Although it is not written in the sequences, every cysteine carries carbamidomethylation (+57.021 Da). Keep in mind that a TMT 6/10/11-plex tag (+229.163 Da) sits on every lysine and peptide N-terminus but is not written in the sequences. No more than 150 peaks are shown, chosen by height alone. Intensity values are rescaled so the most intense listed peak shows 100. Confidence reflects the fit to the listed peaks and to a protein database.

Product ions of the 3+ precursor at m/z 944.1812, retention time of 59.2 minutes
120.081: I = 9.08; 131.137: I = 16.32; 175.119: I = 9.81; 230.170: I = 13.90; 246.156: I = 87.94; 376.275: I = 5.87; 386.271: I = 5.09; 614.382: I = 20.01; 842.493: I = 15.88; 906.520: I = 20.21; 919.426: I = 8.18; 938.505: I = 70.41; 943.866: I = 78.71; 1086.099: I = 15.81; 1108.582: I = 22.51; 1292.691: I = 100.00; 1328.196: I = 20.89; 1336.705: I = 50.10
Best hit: RIDEINKELNQVMEQLGDAR via the M+1 peak
Match probability: 0.90
Next best: none close
Modifications: only the fixed ones
Monoisotopic mass: 2828.5220 Da
Bonds covered: 8 of 19
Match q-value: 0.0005
From protein: Structural maintenance of chromosomes protein 1A (SMC1A, Q14683)
Assignments: y1 175.119; y2 246.156; y8 919.426; y17^2+ 1108.582; b1 386.271; b3 614.382; b10^2+ 842.493; b11^2+ 906.520; b14^2+ 1086.099; b18^2+ 1292.691; b19^2+ 1328.196; intact tag 230.170; tag reporter 131.137

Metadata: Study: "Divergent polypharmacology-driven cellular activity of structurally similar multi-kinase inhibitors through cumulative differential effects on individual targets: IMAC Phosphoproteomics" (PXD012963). Sample species: Homo sapiens. Sample conditions: strain: NCI-H1155; material: cells; health: lung cancer cell line; dose: 1 µM; time: 3 h; extract: IMAC phosphopeptide enrichment; tmt channels: DMSO vehicle, foretinib, cabozantinib (duplicates each). Proteolysis: trypsin. The instrument in this experiment was Q Exactive.